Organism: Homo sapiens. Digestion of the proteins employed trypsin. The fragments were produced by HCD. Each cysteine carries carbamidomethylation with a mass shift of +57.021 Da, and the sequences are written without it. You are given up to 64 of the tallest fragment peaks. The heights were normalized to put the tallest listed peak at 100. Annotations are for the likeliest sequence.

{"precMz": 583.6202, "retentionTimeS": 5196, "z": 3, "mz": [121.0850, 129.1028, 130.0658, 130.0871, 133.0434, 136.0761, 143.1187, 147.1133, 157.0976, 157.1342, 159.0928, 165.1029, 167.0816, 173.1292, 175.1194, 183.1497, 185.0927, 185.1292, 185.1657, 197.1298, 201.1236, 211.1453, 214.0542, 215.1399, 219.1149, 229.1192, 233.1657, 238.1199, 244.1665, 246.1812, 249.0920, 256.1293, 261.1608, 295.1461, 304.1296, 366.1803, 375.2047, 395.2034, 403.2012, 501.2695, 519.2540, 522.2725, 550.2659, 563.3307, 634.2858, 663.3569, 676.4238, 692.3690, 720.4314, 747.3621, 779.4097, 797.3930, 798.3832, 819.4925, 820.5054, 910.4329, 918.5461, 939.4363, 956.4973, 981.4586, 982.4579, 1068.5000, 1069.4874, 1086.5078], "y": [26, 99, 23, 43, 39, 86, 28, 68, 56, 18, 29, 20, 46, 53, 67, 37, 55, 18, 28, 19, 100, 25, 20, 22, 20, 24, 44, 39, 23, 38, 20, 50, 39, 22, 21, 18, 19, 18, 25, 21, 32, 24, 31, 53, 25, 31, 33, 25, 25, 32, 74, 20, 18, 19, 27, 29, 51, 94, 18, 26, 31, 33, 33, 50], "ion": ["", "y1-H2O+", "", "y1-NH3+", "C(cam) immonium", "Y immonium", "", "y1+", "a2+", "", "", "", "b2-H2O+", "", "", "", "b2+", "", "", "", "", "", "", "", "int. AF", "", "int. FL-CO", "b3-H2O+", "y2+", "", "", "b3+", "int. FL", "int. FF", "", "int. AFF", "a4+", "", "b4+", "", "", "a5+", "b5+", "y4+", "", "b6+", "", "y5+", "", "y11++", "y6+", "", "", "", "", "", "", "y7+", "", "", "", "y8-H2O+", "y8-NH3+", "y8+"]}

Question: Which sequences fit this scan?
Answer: PSAFFLFCSEYRPK
Probability correct: 0.99
Other candidates: n/a

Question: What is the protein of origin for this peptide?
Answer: High mobility group protein B1 (HMGB1, P09429), residues 99 to 112.

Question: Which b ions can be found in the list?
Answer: b2, b3, b4, b5 and b6.

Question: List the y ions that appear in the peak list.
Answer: y1, y2, y4, y5, y6, y7, y8 and y11.